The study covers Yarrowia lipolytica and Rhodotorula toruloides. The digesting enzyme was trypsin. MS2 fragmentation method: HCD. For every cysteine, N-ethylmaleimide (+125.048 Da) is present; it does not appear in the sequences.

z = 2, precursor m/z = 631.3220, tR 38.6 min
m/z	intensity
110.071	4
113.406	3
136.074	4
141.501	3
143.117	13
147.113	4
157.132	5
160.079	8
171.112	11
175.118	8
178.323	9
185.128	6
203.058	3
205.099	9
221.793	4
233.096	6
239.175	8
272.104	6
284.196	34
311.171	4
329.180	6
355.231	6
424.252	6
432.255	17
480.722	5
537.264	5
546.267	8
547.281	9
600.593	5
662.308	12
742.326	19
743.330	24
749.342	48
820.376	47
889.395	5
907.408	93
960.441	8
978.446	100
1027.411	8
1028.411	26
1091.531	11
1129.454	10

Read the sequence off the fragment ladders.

The uncharged mass of the precursor at m/z 631.3220 (2+) is 1260.629 Da.

Starting from water plus a proton (19.018), the y series reads from the C-terminus:
y1 175.118: +156.100 = R
y(n) 432.255: +257.137 = possibly E + K, or R + T (order not shown)
y(n) 547.281: +115.026 = D
y(n) 662.308: +115.027 = D
y(n) 749.342: +87.034 = S
y(n) 820.376: +71.034 = A
y(n) 907.408: +87.032 = S
y(n) 978.446: +71.038 = A
y(n) 1091.531: +113.085 = L/I
MH+ exceeds the last y ion by 170.11, corresponding to possibly A + V, or G + L/I (order not shown)

b series, read from the N-terminus, beginning at a proton (1.007):
b2 171.112: +170.105 = possibly A + V, or G + L/I (order not shown)
b3 284.196: +113.084 = L/I
b4 355.231: +71.035 = A

Sequence with mass gaps: [170.105]LASASDD[257.137]R. Leu and Ile weigh the same, so both are written L.

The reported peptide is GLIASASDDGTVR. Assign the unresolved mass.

The gap of 170.105 is GL, calculated 170.106.
The gap of 257.137 is GTV, calculated 257.138.
The peptide's calculated mass is 1260.631 Da.

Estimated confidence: very strong
Peaks accounted for: a(2) at 143.117 | int IA-CO at 157.132 | b(2) at 171.112 | y(1) at 175.118 | int IA at 185.128 | b(3) at 284.196 | b(4) at 355.231 | b(5)-H2O at 424.252 | y(4) at 432.255 | y(10)-H2O^2+ at 480.722 | y(11)-H2O^2+ at 537.264 | y(11)^2+ at 546.267 | y(5) at 547.281 | y(6) at 662.308 | y(7) at 749.342 | y(8) at 820.376 | y(9)-H2O at 889.395 | y(9) at 907.408 | y(10)-H2O at 960.441 | y(10) at 978.446 | y(11) at 1091.531